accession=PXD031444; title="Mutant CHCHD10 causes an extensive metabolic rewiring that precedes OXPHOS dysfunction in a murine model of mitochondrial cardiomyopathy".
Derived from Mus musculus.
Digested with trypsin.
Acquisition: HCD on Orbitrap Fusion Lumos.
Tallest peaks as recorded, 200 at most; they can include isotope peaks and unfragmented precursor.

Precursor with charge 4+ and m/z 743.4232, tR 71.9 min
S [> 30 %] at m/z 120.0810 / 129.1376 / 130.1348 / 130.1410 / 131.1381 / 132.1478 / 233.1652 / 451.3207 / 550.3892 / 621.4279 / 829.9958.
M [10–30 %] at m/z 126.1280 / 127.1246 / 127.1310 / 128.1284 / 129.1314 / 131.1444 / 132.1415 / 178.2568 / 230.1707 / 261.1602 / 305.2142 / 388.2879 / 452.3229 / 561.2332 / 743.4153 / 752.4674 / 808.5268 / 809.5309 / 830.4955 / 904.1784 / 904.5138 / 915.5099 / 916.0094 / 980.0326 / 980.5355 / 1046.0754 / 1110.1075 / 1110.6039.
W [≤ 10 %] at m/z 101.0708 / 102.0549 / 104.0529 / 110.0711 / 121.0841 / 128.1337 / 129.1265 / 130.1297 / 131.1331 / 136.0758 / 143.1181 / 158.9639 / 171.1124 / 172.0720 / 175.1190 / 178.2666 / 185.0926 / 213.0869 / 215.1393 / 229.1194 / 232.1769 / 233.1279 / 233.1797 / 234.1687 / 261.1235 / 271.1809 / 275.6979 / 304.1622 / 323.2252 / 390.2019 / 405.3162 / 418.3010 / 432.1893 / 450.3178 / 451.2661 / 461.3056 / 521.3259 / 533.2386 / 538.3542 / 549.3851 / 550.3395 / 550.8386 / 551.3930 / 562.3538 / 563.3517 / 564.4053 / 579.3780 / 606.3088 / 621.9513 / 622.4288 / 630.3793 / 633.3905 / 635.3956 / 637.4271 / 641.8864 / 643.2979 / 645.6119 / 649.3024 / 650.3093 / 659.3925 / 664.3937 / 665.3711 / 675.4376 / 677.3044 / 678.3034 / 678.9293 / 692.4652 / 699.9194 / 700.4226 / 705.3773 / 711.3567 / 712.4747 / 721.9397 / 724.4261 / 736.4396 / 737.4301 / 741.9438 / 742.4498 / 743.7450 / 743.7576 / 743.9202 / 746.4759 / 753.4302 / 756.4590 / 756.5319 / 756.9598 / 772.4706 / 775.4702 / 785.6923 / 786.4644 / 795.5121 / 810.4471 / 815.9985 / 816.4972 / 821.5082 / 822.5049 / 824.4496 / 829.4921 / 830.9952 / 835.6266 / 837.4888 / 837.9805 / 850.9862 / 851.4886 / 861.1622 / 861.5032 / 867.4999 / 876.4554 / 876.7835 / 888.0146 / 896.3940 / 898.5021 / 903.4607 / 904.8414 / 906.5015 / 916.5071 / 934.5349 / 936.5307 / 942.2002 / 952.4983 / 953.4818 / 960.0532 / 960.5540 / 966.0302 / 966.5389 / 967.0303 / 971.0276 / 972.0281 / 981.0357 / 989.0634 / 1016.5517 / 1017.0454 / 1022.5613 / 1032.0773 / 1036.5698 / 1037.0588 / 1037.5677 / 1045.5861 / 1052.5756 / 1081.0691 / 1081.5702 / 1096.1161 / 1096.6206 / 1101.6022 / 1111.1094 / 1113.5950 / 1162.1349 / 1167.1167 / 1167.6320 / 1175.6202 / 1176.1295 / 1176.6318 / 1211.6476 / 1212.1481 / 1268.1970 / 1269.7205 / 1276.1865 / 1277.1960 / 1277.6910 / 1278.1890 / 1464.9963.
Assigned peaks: 451.3207 [y1 +K[+304.2071]], 550.3892 [y2 +V], 275.6979 [y2^2], 621.4279 [y3 +A], 752.4674 [y4 +M], 1052.5756 [y7 +GNE], 861.1622 [y17^3], 904.1784 [y18^3 +E], 261.1602 [b2 +FL], 390.2019 [b3 +E], 903.4607 [b7], 1113.5950 [b9 +PL], 829.9958 [b11^2 +LK[+304.2071]], 960.0532 [b13^2 +PY], 1045.5861 [b15^2 +GN], 1110.1075 [b16^2 +E], 1175.6202 [b17^2 +M], 1101.6022 [b16-NH3^2], 1167.1167 [b17-NH3^2], 233.1652 [a2], 143.1181 [AV-CO internal], 171.1124 [AV internal], 172.0720 [GN internal], 229.1194 [EV internal], 233.1279 [PY-CO internal], 261.1235 [PY internal], 432.1893 [PYGN internal], 561.2332 [PYGNE internal], 756.5319 [PLLK[+304.2071] internal], 102.0549 [immonium E], 104.0529 [immonium M], 120.0810 [immonium F], 136.0758 [immonium Y], 305.2142 [whole tag], 126.1280 [tag reporter], 127.1246 [tag reporter], 127.1310 [tag reporter], 128.1284 [tag reporter], 128.1337 [tag reporter], 129.1265 [tag reporter], 129.1314 [tag reporter], 129.1376 [tag reporter], 130.1297 [tag reporter], 130.1348 [tag reporter], 130.1410 [tag reporter], 131.1331 [tag reporter], 131.1381 [tag reporter], 131.1444 [tag reporter], 132.1415 [tag reporter], 132.1478 [tag reporter], 121.0841 [immonium F isotope], 234.1687 [a2 isotope], 452.3229 [y1 isotope], 551.3930 [y2 isotope], 622.4288 [y3 isotope], 830.4955 [b11^2 isotope], 830.9952 [b11^2 2nd isotope], 861.5032 [y17^3 isotope], 904.5138 [y18^3 isotope], 904.8414 [y18^3 2nd isotope], 960.5540 [b13^2 isotope], 1110.6039 [b16^2 isotope], 1111.1094 [b16^2 2nd isotope], 1176.1295 [b17^2 isotope], 1176.6318 [b17^2 2nd isotope]
Potential peptides:
  FLEEEVRPLLK[+304.2071]PYGNEMAVK[+304.2071]: almost certain
Modified residues: a TMTpro tag on K11 and a TMTpro tag on K20 | Elemental formula: C124[13C]14H222N28[15N]4O37S | Mass error: +3.1 ppm | Bonds covered: 11 of 19 | From protein: Adenylosuccinate lyase (Adsl, P54822) | Position in protein: 460-479 | Protein's organism: Mus musculus